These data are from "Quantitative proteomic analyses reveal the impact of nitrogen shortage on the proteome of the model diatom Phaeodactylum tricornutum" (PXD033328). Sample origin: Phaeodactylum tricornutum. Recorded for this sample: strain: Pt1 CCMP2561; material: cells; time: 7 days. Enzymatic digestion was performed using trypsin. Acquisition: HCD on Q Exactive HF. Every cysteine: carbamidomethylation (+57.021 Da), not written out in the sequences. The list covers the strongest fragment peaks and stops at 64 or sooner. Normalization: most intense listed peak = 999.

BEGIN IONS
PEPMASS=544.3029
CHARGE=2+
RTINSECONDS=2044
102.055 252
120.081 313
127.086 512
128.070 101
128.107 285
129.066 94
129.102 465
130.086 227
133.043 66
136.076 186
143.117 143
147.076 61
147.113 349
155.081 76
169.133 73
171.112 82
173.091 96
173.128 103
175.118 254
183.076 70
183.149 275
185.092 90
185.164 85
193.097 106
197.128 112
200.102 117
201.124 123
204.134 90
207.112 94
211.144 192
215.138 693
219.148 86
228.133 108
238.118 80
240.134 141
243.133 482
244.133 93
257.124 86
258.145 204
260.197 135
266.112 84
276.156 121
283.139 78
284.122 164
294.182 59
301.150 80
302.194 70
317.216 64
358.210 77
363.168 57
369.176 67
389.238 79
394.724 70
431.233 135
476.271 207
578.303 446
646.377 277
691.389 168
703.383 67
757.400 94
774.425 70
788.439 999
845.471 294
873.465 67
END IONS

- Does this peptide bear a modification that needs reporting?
  No.

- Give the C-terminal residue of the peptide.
  Lysine (K)

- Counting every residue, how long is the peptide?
  Residue count: 10.

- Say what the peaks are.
  147.113  y1
276.156  y2
389.238  y3
476.271  y4
646.377  y6
845.471  y8
243.133  b2
129.102  y1-H2O
130.086  y1-NH3
258.145  y2-H2O
215.138  a2
257.124  internal-AQG
102.055  immonium E

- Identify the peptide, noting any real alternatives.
  LEAQGLSLEK
P(correct): 99%